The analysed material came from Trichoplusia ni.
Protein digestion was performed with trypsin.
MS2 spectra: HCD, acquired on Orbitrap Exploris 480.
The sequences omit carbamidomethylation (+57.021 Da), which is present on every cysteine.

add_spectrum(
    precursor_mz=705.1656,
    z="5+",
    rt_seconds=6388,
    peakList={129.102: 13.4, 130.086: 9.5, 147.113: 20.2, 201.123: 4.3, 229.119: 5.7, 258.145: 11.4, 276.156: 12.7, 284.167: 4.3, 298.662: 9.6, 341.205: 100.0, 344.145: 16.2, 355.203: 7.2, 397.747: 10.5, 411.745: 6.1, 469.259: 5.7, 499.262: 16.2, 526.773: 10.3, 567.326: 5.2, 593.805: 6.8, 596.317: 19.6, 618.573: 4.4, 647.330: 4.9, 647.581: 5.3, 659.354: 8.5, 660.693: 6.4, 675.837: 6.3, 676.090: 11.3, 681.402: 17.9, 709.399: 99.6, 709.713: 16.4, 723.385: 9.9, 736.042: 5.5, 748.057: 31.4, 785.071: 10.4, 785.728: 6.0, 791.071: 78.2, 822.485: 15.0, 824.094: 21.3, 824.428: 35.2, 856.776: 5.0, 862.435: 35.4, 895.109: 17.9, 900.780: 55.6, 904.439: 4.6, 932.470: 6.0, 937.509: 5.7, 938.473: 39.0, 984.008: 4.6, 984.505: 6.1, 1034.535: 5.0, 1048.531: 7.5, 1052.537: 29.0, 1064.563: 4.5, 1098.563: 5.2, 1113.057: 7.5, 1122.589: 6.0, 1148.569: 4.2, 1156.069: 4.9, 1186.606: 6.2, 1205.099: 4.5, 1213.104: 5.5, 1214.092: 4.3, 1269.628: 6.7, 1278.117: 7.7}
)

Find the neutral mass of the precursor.
The value is 3520.792 Da, the product of (m/z − 1.00728) and 5.

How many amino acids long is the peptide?
The peptide has 31 residues.

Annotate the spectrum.
129.102: y1-H2O; 130.086: y1-NH3; 147.113: y1; 201.123: int(LS); 229.119: int(LD); 258.145: y2-H2O; 276.156: y2; 298.662: b6 2+; 344.145: int(LDD); 355.203: b7 2+; 411.745: b8 2+; 469.259: b9 2+; 499.262: b5; 526.773: b10 2+; 596.317: b6; 647.330: b17 3+; 659.354: y12 2+; 660.693: y17 3+; 681.402: a7; 709.399: b7; 709.713: y18 3+; 723.385: y13 2+; 748.057: y19 3+; 791.071: y20 3+; 822.485: b8; 824.094: y21 3+; 824.428: y21 3+ 13C; 862.435: y22 3+; 900.780: y23 3+; 937.509: b9; 938.473: y24 3+; 1034.535: b10-H2O; 1052.537: b10; 1186.606: b21-NH3 2+

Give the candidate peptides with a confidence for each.
GGLRDPILDDVEDFQRLHQALSRVGLSEEEK (confidence 99%)